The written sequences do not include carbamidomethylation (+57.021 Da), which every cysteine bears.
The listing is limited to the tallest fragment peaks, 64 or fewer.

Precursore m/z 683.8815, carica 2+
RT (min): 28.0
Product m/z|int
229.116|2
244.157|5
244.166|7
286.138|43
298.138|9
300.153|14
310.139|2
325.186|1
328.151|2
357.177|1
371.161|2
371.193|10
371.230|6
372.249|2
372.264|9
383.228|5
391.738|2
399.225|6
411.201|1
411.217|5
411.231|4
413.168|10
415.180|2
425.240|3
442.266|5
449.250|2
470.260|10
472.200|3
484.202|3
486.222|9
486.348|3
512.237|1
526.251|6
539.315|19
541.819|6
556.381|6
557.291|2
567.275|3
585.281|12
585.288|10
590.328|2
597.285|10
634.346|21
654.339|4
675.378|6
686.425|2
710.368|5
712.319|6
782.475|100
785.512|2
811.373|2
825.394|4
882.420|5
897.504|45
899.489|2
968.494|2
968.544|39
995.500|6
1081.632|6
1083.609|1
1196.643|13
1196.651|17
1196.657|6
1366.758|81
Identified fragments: y(2)+ +PK = 244.166, y(3)+ +K = 372.264, y(5)+ +AL = 556.381, y(7)+ +PE = 782.475, y(7)++ = 391.738, y(8)+ +D = 897.504, y(8)++ = 449.250, y(9)+ +A = 968.544, y(10)+ +L = 1081.632, y(11)+ +D = 1196.651, y(12)++ +A = 634.346, b(3)+ +VAD = 286.138, b(4)+ +L = 399.225, b(5)+ +A = 470.260, b(6)+ +D = 585.288, b(8)+ +PE = 811.373, b(9)+ +A = 882.420, b(10)+ +L = 995.500, y(7)-NH3++ = 383.228, y(11)-NH3++ = 590.328, b(6)-H2O+ = 567.275, a(4)+ = 371.230, a(5)+ = 442.266, a(6)+ = 557.291, parent-NH3++ = 675.378, parent+ = 1366.758, int DL = 229.116, int PEA = 298.138, int ADL = 300.153, int ADLA = 371.193, int ADPE = 413.168, int DLAD = 415.180, int PEALK = 539.315
Candidates:
#1 VADLADPEALKPK [confident, 99%]
Modifications: none; Error: -1.4 ppm; Intensity explained: 80%; Bonds covered: 10 of 12; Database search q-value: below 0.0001; Measured neutral mass: 1365.748 Da

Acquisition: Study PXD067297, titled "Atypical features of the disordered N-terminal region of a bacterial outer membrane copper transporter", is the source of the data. The sample analysed here came from Caulobacter vibrioides NA1000. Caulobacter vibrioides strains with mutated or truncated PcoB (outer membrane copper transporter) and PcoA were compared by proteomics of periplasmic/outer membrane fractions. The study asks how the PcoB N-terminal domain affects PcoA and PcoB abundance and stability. Recorded for this sample: strain: NA1000; medium: PYE. The protein sample was treated with trypsin for digestion. The spectra were recorded on timsTOF Pro.